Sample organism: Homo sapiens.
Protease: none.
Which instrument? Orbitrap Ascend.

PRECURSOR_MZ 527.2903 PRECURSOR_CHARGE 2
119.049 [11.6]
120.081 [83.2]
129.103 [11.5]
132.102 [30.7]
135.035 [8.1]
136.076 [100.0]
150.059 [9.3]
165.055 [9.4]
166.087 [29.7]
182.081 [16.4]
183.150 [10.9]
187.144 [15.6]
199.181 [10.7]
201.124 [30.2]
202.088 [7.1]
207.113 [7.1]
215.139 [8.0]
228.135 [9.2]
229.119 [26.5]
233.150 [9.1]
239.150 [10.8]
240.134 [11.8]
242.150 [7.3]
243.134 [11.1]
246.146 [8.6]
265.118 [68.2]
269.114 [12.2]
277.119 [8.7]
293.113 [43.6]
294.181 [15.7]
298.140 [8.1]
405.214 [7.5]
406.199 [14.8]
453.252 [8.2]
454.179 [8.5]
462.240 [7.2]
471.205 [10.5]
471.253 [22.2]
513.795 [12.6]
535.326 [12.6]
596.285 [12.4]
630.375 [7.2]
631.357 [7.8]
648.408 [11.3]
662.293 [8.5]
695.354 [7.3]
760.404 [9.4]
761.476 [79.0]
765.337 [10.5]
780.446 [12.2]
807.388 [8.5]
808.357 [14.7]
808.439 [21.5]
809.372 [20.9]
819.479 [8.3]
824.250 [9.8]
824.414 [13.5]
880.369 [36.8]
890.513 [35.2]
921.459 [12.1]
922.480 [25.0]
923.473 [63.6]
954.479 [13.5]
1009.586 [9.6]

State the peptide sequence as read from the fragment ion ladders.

The 2+ precursor ion, m/z 527.2903, has neutral mass 1052.566 Da.

y ladder, starting at 19.018 for water plus a proton, read from the C-terminus:
y1 132.102: +113.084 = L/I
y2 246.146: +114.044 = N
y? 761.476: +515.330 = unidentified residues
y? 890.513: +129.037 = E
Last y ion to whole peptide (MH+): 163.06 = Y

The b-ion series, read from the N-terminus, with a start of 1.007 (one proton):
b2 293.113: +292.106 = a mass that would fit E + Y
b4 596.285: +303.172 = a mass that would fit F + R
b5 695.354: +99.069 = V
b6 808.439: +113.085 = L/I
b7 922.480: +114.041 = N
Remaining mass between the last b ion and MH+ - H2O: 113.08 = L/I

These steps get as far as YE<303.172>VLNL, leaving the gaps open. Each L may be isoleucine.

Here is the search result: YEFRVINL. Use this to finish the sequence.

FR accounts for the 303.172 gap (calc. 303.170).
Peptide mass: 1052.565 Da (calculated).

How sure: very strong, 99%
Marked peaks:
immonium Y 136.08
immonium F 120.08
y6 761.48
a2 265.12
b2 293.11
y7 890.51
y1 132.10
y2-NH3 229.12
b7 922.48
b6 808.44
b4 596.29
a6 780.45
y2-H2O 228.14
int(EF) 277.12
y2 246.15
b5 695.35